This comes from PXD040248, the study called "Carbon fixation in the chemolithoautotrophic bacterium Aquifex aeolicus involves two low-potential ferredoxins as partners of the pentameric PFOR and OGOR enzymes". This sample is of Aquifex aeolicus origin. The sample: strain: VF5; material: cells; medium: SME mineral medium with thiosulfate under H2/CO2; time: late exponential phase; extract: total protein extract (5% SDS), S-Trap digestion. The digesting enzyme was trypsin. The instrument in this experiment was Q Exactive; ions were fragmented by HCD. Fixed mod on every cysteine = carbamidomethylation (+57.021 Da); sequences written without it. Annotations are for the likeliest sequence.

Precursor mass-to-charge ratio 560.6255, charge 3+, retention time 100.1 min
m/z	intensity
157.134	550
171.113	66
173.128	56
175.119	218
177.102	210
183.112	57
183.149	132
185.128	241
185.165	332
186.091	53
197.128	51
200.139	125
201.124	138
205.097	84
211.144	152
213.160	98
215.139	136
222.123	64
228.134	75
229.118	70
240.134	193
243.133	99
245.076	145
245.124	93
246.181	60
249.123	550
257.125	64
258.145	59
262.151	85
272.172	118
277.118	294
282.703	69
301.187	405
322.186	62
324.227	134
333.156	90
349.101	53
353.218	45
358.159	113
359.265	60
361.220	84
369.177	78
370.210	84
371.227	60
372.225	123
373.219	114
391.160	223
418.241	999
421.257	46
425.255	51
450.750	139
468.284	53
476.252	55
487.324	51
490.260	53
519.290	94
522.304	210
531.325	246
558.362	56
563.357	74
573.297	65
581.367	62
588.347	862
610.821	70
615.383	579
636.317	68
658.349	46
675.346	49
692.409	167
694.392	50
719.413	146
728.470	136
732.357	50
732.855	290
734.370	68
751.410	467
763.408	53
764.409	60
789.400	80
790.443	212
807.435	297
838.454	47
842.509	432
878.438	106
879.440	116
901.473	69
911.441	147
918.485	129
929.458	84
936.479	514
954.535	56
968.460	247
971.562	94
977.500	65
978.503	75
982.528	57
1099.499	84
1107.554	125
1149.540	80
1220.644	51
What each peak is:
| m/z | ion |
|---|---|
| 175.119 | y1 |
| 228.134 | GIG internal |
| 240.134 | b2-H2O |
| 245.124 | y2-NH3 |
| 258.145 | b2 |
| 262.151 | y2 |
| 324.227 | PII internal |
| 349.101 | MGC internal |
| 361.220 | y3 |
| 418.241 | y4 |
| 468.284 | b4 |
| 531.325 | y5 |
| 563.357 | b5-H2O |
| 581.367 | b5 |
| 588.347 | y6 |
| 694.392 | b6-H2O |
| 751.410 | y7 |
| 911.441 | y8 |
| 929.458 | b8 |
| 968.460 | y9 |
| 1099.499 | y10 |
| 1149.540 | b10 |
ID: EKPIIMGCYGIGVSR [almost certain, 98%]
Modifications: only the fixed ones
Molecular formula: C73H122N20O21S2
Calculated monoisotopic mass: 1678.8535 Da
Mass error: +0.7 ppm
Bonds covered: 12 of 14
Protein match: Proline--tRNA ligase (proS, O66690)
Residues: 433-447
Observed mass: 1678.855 Da
Order not fixed by the main ion series: E1-K2, P3-I4
Likely interfering peptide: VIDEIEVDKFDTPR (3+, m/z 559.29): b2 213.160, y2 272.172, y3 373.219, y6 763.408, y7 878.438, y8 977.500